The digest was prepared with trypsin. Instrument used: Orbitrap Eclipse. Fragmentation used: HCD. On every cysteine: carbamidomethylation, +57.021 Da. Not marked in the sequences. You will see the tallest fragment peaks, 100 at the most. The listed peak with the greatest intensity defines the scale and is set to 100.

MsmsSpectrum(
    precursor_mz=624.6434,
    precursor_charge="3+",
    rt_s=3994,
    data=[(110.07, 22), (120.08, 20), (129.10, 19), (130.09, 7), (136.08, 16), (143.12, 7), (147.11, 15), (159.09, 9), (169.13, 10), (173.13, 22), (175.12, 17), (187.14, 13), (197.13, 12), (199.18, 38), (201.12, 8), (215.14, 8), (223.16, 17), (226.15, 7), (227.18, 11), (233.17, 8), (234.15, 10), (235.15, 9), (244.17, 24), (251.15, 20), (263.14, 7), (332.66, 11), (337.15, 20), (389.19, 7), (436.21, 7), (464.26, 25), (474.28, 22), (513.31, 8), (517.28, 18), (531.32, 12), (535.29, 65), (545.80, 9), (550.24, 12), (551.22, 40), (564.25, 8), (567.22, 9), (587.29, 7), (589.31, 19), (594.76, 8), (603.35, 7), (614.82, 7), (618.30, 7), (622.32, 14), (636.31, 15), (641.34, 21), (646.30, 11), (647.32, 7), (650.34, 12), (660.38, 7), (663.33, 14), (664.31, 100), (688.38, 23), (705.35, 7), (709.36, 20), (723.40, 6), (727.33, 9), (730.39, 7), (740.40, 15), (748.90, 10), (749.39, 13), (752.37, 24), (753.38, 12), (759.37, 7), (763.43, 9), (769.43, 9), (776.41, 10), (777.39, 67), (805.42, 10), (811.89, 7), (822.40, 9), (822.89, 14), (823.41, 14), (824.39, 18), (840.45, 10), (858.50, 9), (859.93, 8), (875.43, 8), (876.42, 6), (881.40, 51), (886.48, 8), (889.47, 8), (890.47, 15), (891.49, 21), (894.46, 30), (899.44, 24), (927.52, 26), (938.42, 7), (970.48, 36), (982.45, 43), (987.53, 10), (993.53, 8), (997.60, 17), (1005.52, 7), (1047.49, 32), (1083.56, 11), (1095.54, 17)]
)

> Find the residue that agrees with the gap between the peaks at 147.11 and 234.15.
Observed difference: 87.04. Matching residue: serine (S). Residue mass: 87.03.

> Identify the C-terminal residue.
Lysine (K).

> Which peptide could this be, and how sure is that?
1. HGSGPN(deam)IILTGDSSPGFSK - high, 95%

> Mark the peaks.
147.11 y1; 234.15 y2; 535.29 y5; 622.32 y6; 709.36 y7; 824.39 y8; 881.40 y9; 982.45 y10; 1095.54 y11; 551.22 b6; 664.31 b7; 332.66 b7^2; 777.39 b8; 389.19 b8^2; 890.47 b9; 129.10 y1-H2O; 130.09 y1-NH3; 517.28 y5-H2O; 646.30 b7-H2O; 636.31 a7; 110.07 H immonium; 120.08 F immonium

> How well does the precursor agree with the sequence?
theoretical_mz=624.6426; error=+1.2 ppm.

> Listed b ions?
b6, b7, b8 and b9.

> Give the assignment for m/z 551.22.
The ion observed at m/z 551.22 is b6. It represents the first 6 residues (HGSGPN), charge 1+.

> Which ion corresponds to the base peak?
m/z 664.31 is labelled b7, which refers to the first 7 residues (HGSGPNI), charge 1+.